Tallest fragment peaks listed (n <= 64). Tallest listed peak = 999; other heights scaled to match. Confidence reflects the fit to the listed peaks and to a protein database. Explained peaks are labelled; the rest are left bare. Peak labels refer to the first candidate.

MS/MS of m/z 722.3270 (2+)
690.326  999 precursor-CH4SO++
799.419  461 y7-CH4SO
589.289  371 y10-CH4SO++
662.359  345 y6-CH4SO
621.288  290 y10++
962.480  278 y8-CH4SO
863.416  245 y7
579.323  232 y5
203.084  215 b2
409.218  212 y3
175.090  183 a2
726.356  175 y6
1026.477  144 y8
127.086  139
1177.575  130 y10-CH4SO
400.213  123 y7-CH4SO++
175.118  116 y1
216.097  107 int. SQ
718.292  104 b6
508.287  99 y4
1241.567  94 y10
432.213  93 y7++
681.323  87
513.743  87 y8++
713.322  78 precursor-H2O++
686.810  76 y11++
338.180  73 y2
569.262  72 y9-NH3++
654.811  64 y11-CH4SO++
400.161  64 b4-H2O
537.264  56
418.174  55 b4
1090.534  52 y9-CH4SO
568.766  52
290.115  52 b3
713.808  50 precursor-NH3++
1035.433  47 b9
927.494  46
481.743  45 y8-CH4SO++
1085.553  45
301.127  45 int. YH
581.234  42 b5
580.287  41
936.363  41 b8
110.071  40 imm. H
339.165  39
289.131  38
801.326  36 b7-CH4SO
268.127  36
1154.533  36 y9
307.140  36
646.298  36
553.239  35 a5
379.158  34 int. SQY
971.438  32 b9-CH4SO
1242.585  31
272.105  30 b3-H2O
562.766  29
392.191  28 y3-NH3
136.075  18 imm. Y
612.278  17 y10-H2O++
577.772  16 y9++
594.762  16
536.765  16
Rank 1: AMSQYHM[+15.9949]AVAYR (secure)
Modified residues: oxidation on M7
Molecular formula: C62H94N18O18S2
Calculated monoisotopic mass: 1442.6435 Da
Error: -2.8 ppm
Explained intensity: 89%
From protein: 43 kDa receptor-associated protein of the synapse (RAPSN, Q13702)
Species: Homo sapiens
Precursor neutral mass: 1442.639 Da

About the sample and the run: Organism(s): Homo sapiens. The protein sample was treated with trypsin for digestion. These are HCD spectra.